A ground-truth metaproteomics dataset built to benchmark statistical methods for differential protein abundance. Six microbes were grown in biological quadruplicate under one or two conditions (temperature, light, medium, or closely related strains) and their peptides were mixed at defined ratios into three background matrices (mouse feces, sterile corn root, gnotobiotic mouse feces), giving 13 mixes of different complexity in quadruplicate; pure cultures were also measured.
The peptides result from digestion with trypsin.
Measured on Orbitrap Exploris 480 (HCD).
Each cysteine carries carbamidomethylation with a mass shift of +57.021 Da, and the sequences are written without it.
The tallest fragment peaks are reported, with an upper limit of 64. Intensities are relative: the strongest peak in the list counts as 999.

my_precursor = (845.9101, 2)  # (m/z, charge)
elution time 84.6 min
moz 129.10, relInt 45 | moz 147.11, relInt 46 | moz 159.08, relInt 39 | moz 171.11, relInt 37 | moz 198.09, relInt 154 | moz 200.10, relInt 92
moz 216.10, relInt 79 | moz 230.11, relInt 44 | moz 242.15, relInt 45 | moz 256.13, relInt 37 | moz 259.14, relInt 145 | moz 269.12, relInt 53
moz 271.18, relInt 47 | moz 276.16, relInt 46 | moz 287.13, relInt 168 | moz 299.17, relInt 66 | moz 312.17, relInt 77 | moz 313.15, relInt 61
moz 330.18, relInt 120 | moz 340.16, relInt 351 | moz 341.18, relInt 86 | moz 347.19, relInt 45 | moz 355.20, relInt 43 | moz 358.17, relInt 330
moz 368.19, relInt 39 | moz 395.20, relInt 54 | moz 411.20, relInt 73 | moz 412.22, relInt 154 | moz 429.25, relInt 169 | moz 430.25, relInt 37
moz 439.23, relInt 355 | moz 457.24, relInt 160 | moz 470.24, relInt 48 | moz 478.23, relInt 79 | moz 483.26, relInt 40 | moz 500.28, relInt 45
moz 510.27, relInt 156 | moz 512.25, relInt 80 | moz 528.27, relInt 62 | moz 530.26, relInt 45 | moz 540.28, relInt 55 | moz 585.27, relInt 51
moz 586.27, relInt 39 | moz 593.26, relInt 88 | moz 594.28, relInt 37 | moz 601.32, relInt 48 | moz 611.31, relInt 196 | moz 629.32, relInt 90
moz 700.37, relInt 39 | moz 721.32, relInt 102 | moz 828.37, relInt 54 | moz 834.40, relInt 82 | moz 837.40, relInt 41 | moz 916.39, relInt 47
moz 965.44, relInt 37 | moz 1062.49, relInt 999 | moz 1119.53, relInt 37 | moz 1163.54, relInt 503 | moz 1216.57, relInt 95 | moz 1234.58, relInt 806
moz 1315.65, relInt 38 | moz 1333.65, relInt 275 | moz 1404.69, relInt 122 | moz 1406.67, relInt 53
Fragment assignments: y1-18 129.10, y1 147.11, b2 159.08, AV internal 171.11, b3-18 198.09, GAA internal 200.10, b3 216.10, TGA internal 230.11, LQ internal 242.15, a4 259.14, b4-18 269.12, y2 276.16, b4 287.13, GAAV internal 299.17, a5 330.18, b5-18 340.16, y3 347.19, b5 358.17, b6-18 439.23, b6 457.24, PMLQ internal 470.24, y4 478.23, a7 500.28, b7-18 510.27, b7 528.27, PMLQD internal 585.27, y5 593.26, b8-18 611.31, b8 629.32, y6 721.32, y7 834.40, precursor-17^2 837.40, y8 965.44, y9 1062.49, y10 1163.54, y11-18 1216.57, y11 1234.58, y12 1333.65, y13 1404.69
Putative peptide: GTGAAVATPMLQDMAEK 0.99
PTMs: none
Elemental formula: C70H119N19O25S2
Calculated mass: 1689.8066 Da
Precursor mass error: -0.6 ppm
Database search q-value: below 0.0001
Residues the ladder does not order: G1-T2